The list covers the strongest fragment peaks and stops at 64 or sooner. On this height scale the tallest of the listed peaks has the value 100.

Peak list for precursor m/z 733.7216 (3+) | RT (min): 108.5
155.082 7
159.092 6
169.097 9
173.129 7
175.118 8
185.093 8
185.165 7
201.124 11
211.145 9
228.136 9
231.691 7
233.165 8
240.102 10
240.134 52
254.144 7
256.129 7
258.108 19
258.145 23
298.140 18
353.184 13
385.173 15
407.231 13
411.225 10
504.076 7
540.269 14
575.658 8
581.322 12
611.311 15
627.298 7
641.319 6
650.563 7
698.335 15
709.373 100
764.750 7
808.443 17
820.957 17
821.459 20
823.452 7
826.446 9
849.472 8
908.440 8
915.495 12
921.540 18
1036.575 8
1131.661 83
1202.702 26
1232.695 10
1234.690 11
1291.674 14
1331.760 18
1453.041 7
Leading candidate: EQIMGPPITPVKDSLWPYK
Reliability: good
Next best: none found
Molecular formula: C103H159N23O28S
Monoisotopic mass: 2198.1446 Da
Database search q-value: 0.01
Protein's organism: Mus musculus
Labelled peaks:
W immonium 159.09
b2-H2O 240.10
b2 258.11
b3-H2O 353.18
y3 407.23
y14 2+ 820.96
y14 2+ 13C 821.46
y15 2+ 849.47
y7 908.44
Probably co-isolated: GTVISPAELEAPILVPHTAQR, 3+, precursor 733.74. Ions: y1 175.12, b3 258.15, y6 709.37, y7 808.44, y10 1131.66, y11 1202.70

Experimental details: Sampled organism(s): Mus musculus. Protease: trypsin. Spectra were recorded on Orbitrap Exploris 480 using HCD fragmentation.